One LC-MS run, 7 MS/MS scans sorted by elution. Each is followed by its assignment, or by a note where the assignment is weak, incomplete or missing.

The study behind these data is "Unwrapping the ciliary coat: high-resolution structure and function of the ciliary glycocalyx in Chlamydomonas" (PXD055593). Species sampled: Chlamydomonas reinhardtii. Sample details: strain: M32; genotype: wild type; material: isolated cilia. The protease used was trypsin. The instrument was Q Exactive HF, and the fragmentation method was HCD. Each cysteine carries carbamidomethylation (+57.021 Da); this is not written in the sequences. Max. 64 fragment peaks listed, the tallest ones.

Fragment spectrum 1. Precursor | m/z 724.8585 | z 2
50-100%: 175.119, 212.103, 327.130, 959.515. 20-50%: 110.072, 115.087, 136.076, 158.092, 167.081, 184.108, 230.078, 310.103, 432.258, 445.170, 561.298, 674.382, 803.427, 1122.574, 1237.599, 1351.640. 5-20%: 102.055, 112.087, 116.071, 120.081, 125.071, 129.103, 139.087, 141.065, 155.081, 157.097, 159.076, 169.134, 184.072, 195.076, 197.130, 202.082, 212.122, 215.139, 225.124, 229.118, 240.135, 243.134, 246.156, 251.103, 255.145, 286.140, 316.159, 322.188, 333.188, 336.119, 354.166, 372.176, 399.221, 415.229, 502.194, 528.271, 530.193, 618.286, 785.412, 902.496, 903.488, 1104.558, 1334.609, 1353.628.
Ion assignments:
- imm. E, 102.055
- imm. R-NH3, 112.087
- int(GV-CO), 129.103
- imm. Y, 136.076
- int(SA-H2O), 141.065
- int(GV), 157.097
- y1-NH3, 158.092
- int(SA), 159.076
- y1, 175.119
- a2, 184.108
- b2-NH3, 195.076
- int(ND-CO), 202.082
- b2, 212.103
- int(EL-CO), 215.139
- int(EL-H2O), 225.124
- int(VE), 229.118
- int(ND), 230.078
- int(EL), 243.134
- y2, 246.156
- int(GVE), 286.140
- b3-NH3, 310.103
- y3-NH3, 316.159
- b3, 327.130
- y3, 333.188
- int(DYG), 336.119
- int(ELE-H2O), 354.166
- int(ELE), 372.176
- int(GVEL), 399.221
- y4-NH3, 415.229
- y4, 432.258
- b5-NH3, 530.193
- y5, 561.298
- y6, 674.382
- y7-H2O, 785.412
- y7, 803.427
- y8, 902.496
- y9, 959.515
- y10-H2O, 1104.558
- y10, 1122.574
- y11, 1237.599
- y12, 1351.640
Leading candidate: PNDYGVELEVSAR - 99%
Molecular formula: C62H97N17O23 | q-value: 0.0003 | Taxon: Chlamydomonas reinhardtii

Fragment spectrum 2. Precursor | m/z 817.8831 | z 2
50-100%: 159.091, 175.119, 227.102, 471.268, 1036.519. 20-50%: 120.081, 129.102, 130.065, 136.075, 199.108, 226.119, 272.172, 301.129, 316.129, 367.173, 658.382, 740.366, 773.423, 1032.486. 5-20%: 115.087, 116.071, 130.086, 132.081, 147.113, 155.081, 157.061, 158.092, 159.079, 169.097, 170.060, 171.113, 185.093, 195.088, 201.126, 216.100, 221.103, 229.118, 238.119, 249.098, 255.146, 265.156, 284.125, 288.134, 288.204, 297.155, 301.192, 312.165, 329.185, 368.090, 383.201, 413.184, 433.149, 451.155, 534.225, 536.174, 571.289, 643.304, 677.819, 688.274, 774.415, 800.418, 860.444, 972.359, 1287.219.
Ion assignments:
- y1-NH3, 158.092
- imm. W, 159.091
- y1, 175.119
- a2, 199.108
- int(PGA), 226.119
- b2, 227.102
- int(ADP), 284.125
- int(APQ), 297.155
- y3-NH3, 383.201
- b3, 413.184
- y4, 471.268
- y7, 740.366
- y11, 1036.519
Leading candidate: PEWADPGAAPGDAPQR - 75%

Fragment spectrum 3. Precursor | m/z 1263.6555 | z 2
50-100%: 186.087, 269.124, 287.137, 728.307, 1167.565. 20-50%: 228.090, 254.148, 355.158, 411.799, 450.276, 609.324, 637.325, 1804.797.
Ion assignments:
- b2, 186.087
- b3-H2O, 269.124
- b3, 287.137
- int(QPE), 355.158
- y6, 728.307
- y10, 1167.565
Leading candidate: GQTLLPLPPQNTVPTLQPEQSMH - 60%

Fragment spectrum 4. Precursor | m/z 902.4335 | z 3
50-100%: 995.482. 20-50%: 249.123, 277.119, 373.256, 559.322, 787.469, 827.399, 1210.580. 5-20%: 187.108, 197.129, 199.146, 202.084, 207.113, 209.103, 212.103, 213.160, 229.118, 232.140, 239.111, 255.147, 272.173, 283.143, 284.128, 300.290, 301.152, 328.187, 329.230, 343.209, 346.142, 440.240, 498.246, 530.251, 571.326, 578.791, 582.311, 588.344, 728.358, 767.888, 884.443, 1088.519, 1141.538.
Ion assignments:
- int(VS), 187.108
- int(VV), 199.146
- int(AH), 209.103
- int(LD), 229.118
- y2, 232.140
- a2, 249.123
- b2, 277.119
- y6-NH3 2+, 283.143
- int(LDV), 328.187
- b3-H2O, 346.142
- y4, 440.240
- y11 2+, 498.246
- y6, 582.311
- y9, 827.399
- y11, 995.482
- y21-H2O 2+, 1088.519
- y13, 1210.580
Leading candidate: FESFNQEWLDVVSQPAGGMAAHAGR as its M+1 isotope - 85%
Molecular formula: C119H174N34O37S | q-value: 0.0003 | Taxon: Chlamydomonas reinhardtii

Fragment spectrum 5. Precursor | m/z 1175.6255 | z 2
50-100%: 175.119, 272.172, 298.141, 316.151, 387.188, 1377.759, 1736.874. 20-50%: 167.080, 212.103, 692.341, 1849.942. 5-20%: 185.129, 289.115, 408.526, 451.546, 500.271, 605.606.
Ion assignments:
- int(LA), 185.129
- b3-H2O, 298.141
- b3, 316.151
- b4, 387.188
- b5, 500.271
- y12, 1377.759
- y15, 1736.874
- y16, 1849.942
Leading candidate: DSLAIITEEPFVAYERPALSK as its M+1 isotope - 90%
Molecular formula: C107H169N25O34 | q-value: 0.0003 | Taxon: Chlamydomonas reinhardtii

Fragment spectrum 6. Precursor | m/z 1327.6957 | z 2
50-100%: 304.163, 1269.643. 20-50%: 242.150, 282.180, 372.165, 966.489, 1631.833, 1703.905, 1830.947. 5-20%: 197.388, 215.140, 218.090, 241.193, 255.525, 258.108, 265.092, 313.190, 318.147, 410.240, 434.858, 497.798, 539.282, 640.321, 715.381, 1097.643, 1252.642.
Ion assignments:
- int(LQ), 242.150
- int(QE), 258.108
- b3, 282.180
- y2, 304.163
- b4, 410.240
- b5, 539.282
- b6, 640.321
- y12, 1269.643
- y15, 1631.833
- y17, 1830.947
Leading candidate: PALQETAIQASFKPPTSNIALGDER - 90%
Molecular formula: C116H188N32O39 | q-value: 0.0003 | Taxon: Chlamydomonas reinhardtii

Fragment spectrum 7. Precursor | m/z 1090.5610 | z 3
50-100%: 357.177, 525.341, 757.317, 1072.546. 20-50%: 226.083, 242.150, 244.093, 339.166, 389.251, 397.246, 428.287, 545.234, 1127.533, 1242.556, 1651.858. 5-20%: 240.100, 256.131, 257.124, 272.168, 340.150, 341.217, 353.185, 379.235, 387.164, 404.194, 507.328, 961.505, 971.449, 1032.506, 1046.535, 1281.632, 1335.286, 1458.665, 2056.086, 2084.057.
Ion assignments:
- b2-H2O, 226.083
- b2, 244.093
- b3-H2O, 339.166
- b3-NH3, 340.150
- b3, 357.177
- int(PPLA), 379.235
- int(RDD), 387.164
- int(QQF), 404.194
- y4, 428.287
- y5, 525.341
- y12, 1281.632
- y16, 1651.858
- b19, 2084.057
Leading candidate: QDLQATLQQFITDNGVTLPDGTRDDPPLAK as its M+2 isotope - 35%; QDLQATLQQFITDN[+0.9840]GVTLPDGTRDDPPLAK as its M+1 isotope - 20%
The 1 Da shift has two readings: isotope or deamidation.